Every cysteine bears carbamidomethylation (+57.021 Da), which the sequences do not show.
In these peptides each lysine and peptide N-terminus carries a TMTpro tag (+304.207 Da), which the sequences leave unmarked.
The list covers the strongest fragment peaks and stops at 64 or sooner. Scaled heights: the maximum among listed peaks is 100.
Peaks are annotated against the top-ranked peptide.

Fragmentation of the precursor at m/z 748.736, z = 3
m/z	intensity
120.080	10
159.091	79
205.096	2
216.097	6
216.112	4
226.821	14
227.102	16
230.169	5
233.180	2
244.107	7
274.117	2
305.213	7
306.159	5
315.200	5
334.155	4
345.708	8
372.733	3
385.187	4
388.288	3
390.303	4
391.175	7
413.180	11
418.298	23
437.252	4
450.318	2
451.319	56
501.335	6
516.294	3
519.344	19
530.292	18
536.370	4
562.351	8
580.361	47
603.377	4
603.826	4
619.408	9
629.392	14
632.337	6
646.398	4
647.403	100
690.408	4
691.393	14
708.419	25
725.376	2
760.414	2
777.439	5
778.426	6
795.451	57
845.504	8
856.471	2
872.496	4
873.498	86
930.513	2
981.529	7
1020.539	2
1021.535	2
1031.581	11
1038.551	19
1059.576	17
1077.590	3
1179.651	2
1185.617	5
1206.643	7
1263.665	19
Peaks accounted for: 451.319 [y1 +K], 580.361 [y2 +E], 708.419 [y3 +Q], 795.451 [y4 +S], 981.529 [y5 +W], 1038.551 [y6 +G], 1185.617 [y7 +F], 418.298 [b1 +L], 519.344 [b2 +T], 647.403 [b3 +Q], 873.498 [b5 +PE], 1059.576 [b6 +W], 1206.643 [b7 +F], 1263.665 [b8 +G], 562.351 [y2-H2O], 690.408 [y3-H2O], 691.393 [y3-NH3], 345.708 [y3-H2O²⁺], 777.439 [y4-H2O], 778.426 [y4-NH3], 1020.539 [y6-H2O], 501.335 [b2-H2O], 629.392 [b3-H2O], 856.471 [b5-NH3], 390.303 [a1], 619.408 [a3], 845.504 [a5], 1031.581 [a6], 205.096 [internal-FG], 216.097 [internal-SQ], 216.112 [internal-GW-CO], 227.102 [internal-PE], 244.107 [internal-GW], 274.117 [internal-WS], 306.159 [internal-WF-CO], 334.155 [internal-WF], 391.175 [internal-WFG], 413.180 [internal-PEW], 120.080 [F immonium], 159.091 [W immonium], 305.213 [cleaved tag], 1021.535 [y6-H2O isotope]
Call: LTQPEWFGWSQEK
How sure: confident, 99%
Other candidates: nothing close
Modifications: only the fixed ones
Calculated mass: 2243.1872 Da
Explained intensity: 88%
Cleavages seen: 11 of 12
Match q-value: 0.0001
Measured neutral mass: 2243.186 Da

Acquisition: Digest: trypsin. Instrument = Orbitrap Fusion Lumos.